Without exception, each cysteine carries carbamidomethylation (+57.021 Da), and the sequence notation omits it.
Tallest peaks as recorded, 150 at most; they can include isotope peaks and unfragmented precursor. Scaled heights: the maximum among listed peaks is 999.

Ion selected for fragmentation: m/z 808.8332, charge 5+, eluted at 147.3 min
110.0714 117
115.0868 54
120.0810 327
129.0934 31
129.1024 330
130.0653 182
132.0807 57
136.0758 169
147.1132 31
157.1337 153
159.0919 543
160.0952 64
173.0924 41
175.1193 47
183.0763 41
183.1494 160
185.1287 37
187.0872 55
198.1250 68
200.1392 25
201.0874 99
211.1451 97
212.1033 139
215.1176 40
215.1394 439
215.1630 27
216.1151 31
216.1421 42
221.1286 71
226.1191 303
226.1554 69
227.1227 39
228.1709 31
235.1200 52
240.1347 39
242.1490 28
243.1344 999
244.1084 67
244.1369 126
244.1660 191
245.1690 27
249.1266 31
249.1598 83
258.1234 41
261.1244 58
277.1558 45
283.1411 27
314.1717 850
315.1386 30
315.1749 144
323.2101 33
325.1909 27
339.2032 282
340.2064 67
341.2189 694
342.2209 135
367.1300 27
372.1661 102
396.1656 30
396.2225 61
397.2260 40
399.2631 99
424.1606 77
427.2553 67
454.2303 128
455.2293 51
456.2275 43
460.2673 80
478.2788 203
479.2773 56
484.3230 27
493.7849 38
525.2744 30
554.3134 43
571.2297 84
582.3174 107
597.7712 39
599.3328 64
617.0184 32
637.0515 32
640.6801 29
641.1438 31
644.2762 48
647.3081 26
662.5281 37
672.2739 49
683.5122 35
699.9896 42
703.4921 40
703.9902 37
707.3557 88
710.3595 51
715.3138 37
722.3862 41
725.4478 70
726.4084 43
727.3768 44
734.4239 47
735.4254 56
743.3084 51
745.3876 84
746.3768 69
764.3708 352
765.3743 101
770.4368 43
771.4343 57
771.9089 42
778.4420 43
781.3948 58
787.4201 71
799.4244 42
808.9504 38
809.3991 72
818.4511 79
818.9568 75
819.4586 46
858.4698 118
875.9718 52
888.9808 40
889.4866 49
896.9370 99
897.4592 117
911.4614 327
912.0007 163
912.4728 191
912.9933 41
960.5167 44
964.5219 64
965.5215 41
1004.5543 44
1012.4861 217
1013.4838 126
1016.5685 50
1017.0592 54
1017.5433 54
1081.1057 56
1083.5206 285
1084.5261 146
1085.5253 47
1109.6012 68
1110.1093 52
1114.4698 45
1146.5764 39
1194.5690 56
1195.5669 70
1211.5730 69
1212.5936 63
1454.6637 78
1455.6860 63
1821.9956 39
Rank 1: IEAIPQIDKYLKSSKYIAWPLQGWQATFGGGDHPPK
Reliability: strong, 90%
Modified residues: none
Chemical formula: C190H283N47O51
Error: +7.4 ppm
Bond coverage: 12 of 35
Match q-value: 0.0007
Observed mass: 4039.130 Da
Residues the ladder does not order: I1-E2, P5-W19, P20-W24, T27-F28, G29-D32
Peak annotations: 110.0714 (imm. H); 120.0810 (imm. F); 129.1024 (y1-H2O); 136.0758 (imm. Y); 147.1132 (y1); 157.1337 (internal-AI-CO); 159.0919 (imm. W); 160.0952 (imm. W M+1); 173.0924 (internal-AT); 183.0763 (internal-EA-H2O); 183.1494 (internal-IP-CO); 185.1287 (internal-AI); 198.1250 (internal-PQ-CO); 201.0874 (internal-EA); 211.1451 (internal-IP); 215.1394 (a2); 216.1151 (internal-GW-CO); 216.1421 (a2 M+1); 226.1191 (internal-PQ); 226.1554 (y2-H2O); 227.1227 (internal-PQ M+1); 235.1200 (internal-HP); 242.1490 (internal-QI); 243.1344 (b2); 244.1084 (internal-GW); 244.1369 (b2 M+1); 244.1660 (y2); 245.1690 (y2 M+1); 249.1598 (internal-YL-CO); 258.1234 (internal-AW); 277.1558 (internal-YL); 314.1717 (b3); 315.1749 (b3 M+1); 323.2101 (y3-H2O); 339.2032 (internal-IPQ); 340.2064 (internal-IPQ M+1); 341.2189 (y3); 342.2209 (y3 M+1); 372.1661 (internal-QGW); 396.2225 (internal-PLQG); 397.2260 (internal-WPL); 399.2631 (a4); 427.2553 (b4); 454.2303 (internal-PQID); 455.2293 (internal-PQID M+1); 460.2673 (y4-H2O); 478.2788 (y4); 710.3595 (internal-PLQGWQ); 745.3876 (internal-PQIDKY); 764.3708 (y8); 765.3743 (y8 M+1); 896.9370 (y17++); 1012.4861 (y10); 1013.4838 (y10 M+1); 1083.5206 (y11); 1084.5261 (y11 M+1); 1085.5253 (y11 M+2); 1211.5730 (y12)

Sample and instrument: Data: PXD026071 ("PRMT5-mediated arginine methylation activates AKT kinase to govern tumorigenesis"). The sample is from Homo sapiens. Digestion enzyme: trypsin. The instrument was Orbitrap Fusion Lumos, and the fragmentation method was HCD.